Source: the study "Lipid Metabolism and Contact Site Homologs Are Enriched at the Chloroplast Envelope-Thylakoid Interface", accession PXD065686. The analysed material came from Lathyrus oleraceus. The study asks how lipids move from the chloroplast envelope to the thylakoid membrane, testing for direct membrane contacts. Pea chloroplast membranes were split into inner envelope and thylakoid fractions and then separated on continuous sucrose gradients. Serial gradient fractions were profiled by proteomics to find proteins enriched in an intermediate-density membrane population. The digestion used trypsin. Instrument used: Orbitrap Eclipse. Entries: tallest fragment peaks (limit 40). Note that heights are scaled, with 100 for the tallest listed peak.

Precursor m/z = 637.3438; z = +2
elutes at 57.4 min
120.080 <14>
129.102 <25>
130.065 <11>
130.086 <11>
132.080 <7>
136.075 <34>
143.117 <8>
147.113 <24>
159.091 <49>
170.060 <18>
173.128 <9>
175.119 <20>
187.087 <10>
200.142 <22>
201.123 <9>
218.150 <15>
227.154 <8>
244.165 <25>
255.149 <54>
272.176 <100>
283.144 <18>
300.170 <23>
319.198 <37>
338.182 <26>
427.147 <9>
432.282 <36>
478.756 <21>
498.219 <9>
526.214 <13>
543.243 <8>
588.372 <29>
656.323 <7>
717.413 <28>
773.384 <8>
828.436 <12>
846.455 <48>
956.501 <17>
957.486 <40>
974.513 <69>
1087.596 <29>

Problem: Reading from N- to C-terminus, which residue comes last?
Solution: Lysine, i.e. K.

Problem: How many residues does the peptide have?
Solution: It has 11 residues.

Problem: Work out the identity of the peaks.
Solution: 272.18 a2; 974.51 y9; 159.09 W immonium; 846.46 y8; 957.49 y9-NH3; 319.20 y3; 432.28 y4; 588.37 y6; 1087.60 y10; 717.41 y7; 129.10 y1-H2O; 147.11 y1; 300.17 b2; 478.76 y9-H2O^2+; 956.50 y9-H2O; 218.15 y2; 130.09 y1-NH3; 201.12 y2-NH3

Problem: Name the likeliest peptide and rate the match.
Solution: WLQEEGVITAK
Estimated confidence: 0.99
Competing matches: nothing close

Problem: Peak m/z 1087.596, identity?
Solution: Assignment for m/z 1087.596: y10, i.e. the last 10 residues (LQEEGVITAK), charge 1+.

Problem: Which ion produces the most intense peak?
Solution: m/z 272.176 = a2; the first 2 residues (WL), charge 1+, minus CO.

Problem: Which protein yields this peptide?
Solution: Ribulose-1,5 bisphosphate carboxylase/oxygenase large subunit N-methyltransferase, chloroplastic (RBCMT, Q43088, Pisum sativum), residues 60 to 70.

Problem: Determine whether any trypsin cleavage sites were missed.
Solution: No, none.